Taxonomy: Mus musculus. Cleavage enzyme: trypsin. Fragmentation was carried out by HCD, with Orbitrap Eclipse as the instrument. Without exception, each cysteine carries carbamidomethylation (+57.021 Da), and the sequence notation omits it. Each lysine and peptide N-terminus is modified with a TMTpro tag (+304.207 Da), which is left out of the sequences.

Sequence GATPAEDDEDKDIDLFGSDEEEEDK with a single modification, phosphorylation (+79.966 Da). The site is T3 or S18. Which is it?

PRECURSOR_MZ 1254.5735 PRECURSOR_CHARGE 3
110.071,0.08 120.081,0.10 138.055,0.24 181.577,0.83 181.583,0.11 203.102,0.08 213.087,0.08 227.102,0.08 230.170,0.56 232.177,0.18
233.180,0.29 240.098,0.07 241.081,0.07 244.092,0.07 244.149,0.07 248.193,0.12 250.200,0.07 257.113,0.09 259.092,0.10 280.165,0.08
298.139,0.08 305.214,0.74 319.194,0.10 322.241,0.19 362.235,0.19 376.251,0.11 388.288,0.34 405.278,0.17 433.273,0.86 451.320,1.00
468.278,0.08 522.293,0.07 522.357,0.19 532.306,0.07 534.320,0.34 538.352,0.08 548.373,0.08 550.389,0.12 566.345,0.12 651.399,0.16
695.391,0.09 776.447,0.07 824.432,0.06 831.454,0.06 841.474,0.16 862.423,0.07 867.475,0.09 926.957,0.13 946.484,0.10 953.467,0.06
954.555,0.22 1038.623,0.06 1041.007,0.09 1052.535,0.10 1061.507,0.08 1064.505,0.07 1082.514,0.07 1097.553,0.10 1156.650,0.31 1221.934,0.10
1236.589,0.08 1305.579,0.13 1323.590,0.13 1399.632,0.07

Position of the modification: S18. Written out: GATPAEDDEDKDIDLFGS(ph)DEEEEDK. For b3+ at 534.320, b12++ at 926.957 and b10+ at 1305.579, S18 gives a match and placement on T3 gives none.

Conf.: confident
Ions assigned: 451.320 [y1+] | 566.345 [y2+] | 695.391 [y3+] | 824.432 [y4+] | 953.467 [y5+] | 1082.514 [y6+] | 362.235 [b1+] | 433.273 [b2+] | 534.320 [b3+] | 831.454 [b6+] | 946.484 [b7+] | 1061.507 [b8+] | 1305.579 [b10+] | 926.957 [b12++] | 1041.007 [b14++] | 1097.553 [b15++] | 1064.505 [y6-H2O+] | 1323.590 [y9-H3PO4+] | 1399.632 [y18-H2O++] | 405.278 [a2+] | 298.139 [internal PAE] | 776.447 [internal DKDI] | 120.081 [immonium F] | 305.214 [whole tag]